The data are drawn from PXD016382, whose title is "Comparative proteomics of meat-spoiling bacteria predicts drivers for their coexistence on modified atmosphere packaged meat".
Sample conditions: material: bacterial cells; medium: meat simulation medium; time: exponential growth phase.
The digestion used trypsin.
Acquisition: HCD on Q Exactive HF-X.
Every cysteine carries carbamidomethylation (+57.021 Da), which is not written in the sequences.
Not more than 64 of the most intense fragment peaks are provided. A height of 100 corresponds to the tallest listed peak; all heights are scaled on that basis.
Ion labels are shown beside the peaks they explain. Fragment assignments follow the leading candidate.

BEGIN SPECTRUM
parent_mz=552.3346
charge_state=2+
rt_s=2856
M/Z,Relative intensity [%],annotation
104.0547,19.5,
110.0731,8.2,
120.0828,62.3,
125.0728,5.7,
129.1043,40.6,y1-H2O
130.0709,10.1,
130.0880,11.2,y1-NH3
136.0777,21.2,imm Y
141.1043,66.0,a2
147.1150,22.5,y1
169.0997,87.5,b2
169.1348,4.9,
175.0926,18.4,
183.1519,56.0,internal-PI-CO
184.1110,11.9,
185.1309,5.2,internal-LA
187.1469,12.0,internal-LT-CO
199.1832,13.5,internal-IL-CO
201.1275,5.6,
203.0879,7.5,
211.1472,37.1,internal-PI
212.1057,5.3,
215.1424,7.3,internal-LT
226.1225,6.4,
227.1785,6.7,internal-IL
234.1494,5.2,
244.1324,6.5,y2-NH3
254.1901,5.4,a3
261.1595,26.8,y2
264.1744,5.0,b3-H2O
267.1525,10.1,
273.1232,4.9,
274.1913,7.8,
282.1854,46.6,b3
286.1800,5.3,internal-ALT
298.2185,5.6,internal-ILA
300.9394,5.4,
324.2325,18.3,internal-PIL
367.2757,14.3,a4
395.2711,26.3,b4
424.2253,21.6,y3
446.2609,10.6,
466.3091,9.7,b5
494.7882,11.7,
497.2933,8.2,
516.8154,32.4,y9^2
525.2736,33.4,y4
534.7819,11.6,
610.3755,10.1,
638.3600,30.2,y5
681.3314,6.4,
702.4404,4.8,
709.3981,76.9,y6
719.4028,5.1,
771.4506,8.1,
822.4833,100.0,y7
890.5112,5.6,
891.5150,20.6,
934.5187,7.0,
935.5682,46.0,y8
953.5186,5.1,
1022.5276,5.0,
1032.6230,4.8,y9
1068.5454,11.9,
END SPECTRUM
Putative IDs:
1. APILALTYNK	secure, 99%
Formula: C52H86N12O14 | Order not shown by the fragments: none